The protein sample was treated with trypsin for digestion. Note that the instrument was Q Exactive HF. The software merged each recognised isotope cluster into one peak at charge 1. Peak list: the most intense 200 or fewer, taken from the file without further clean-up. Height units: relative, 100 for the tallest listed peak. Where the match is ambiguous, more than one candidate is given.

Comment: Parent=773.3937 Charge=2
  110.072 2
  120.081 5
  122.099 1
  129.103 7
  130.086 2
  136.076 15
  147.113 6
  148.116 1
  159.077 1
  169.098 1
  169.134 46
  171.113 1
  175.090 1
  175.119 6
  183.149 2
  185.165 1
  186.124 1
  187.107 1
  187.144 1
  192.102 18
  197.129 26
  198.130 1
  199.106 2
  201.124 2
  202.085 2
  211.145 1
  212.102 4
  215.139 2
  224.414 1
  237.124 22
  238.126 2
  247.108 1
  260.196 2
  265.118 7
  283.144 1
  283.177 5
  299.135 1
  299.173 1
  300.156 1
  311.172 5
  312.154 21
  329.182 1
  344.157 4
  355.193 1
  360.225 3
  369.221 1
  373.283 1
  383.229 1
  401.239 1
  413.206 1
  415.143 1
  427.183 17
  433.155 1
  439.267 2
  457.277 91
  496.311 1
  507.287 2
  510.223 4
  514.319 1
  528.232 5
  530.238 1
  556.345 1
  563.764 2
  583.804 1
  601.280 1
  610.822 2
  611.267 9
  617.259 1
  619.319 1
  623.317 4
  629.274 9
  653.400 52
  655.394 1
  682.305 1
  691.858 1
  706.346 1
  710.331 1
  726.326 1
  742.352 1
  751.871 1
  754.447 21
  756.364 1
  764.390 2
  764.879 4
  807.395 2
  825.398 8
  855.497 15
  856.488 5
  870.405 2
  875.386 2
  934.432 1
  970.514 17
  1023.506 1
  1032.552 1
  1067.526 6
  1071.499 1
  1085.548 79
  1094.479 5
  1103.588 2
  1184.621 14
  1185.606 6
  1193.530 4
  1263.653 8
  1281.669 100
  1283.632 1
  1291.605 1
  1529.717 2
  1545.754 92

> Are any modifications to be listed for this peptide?
None to report.

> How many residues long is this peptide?
15 residues long.

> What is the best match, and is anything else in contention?
YTPVDDTTPVPGGVK
Estimated confidence: 0.99
Close rivals: -

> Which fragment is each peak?
y13 1281.669
y5 457.277
y11 1085.548
y7 653.400
int. PV-CO 169.134
int. PV 197.129
a2 237.124
int. PVD 312.154
y8 754.447
int. PVDD 427.183
y10 970.514
y9 855.497
Y immonium 136.076
y12 1184.621
int. PVDDTT 629.274
y13-H2O 1263.653
b2 265.118
y1-H2O 129.103
y1 147.113
int. VPGG 311.172
int. PVDDT 528.232
precursor-NH3(2+) 764.879
int. PGG 212.102
b3-H2O 344.157
y4 360.225
precursor-H2O(2+) 764.390
a2 iso1 238.126
y1-NH3 130.086
b8-H2O 875.386
int. TP 199.106
int. TPVD 413.206
y6 556.345
y12-H2O(2+) 583.804
int. DDTT 433.155
b10-H2O 1071.499
int. TP-CO 171.113
b2-H2O 247.108
y14(2+) 691.858
int. TTP 300.156
int. PV iso1 198.130
y1 iso1 148.116

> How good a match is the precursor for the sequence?
Referenced to the computed m/z of 773.3934, the error is +0.4 ppm.

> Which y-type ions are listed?
y1, y4, y5, y6, y7, y8, y9, y10, y11, y12, y13 and y14.

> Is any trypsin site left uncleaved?
It has none.

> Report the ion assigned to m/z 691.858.
At m/z 691.858 the ion is y14(2+), which denotes the last 14 residues (TPVDDTTPVPGGVK), charge 2+.